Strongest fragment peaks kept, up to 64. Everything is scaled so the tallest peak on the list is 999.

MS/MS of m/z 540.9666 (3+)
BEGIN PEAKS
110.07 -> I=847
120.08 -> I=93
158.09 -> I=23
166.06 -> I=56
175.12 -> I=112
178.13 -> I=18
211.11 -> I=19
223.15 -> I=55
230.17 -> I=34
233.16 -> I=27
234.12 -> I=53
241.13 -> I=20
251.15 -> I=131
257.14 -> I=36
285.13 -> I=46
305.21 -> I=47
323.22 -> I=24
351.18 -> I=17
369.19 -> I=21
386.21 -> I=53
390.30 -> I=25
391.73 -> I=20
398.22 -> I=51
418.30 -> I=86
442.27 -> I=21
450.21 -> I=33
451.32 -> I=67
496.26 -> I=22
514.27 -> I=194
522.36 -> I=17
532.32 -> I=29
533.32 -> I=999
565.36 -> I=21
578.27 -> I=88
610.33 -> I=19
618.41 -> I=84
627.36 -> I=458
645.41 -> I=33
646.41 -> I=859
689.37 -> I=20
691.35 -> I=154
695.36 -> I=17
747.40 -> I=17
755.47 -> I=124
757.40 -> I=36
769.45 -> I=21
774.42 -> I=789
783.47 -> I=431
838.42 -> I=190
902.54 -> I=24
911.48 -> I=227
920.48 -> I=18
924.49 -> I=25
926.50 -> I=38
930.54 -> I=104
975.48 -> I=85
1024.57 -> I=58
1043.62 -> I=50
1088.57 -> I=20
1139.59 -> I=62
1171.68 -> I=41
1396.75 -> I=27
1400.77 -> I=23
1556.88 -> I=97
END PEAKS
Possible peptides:
- (+304.21)-IDLHFLQQM(+15.99)R (secure)
Chemical formula: C66[13C]7H118N18[15N]2O19S | Theoretical neutral mass: 1619.8778 Da | Precursor mass error: +0.1 ppm | Cleavages seen: 8 of 9 | Source protein: Deaminated glutathione amidase (Nit1, Q8VDK1) | Protein positions: 292-301 | Protein's organism: Mus musculus | Observed mass: 1619.878 Da | Order not shown by the fragments: Q8-M9
Peaks accounted for: imm. H (110.07), imm. F (120.08), y(1)-NH3 (158.09), y(1) (175.12), LH-CO internal (223.15), LH internal (251.15), HF-CO internal (257.14), HF internal (285.13), cleaved tag (305.21), y(3)-CH4SO (386.21), a(1) (390.30), LHF internal (398.22), b(1) (418.30), y(3) (450.21), y(4)-CH4SO (514.27), b(2) (533.32), y(4) (578.27), a(3) (618.41), y(5)-CH4SO (627.36), b(3) (646.41), y(5) (691.35), a(4) (755.47), y(6)-CH4SO (774.42), b(4) (783.47), y(6) (838.42), a(5) (902.54), y(7)-CH4SO (911.48), b(5) (930.54), y(7) (975.48), y(8)-CH4SO (1024.57), b(6) (1043.62), y(8) (1088.57), y(9)-CH4SO (1139.59), b(7) (1171.68)

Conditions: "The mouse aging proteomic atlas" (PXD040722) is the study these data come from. Organism of origin: Mus musculus. Proteins were digested with trypsin. MS instrument: Orbitrap Fusion Lumos.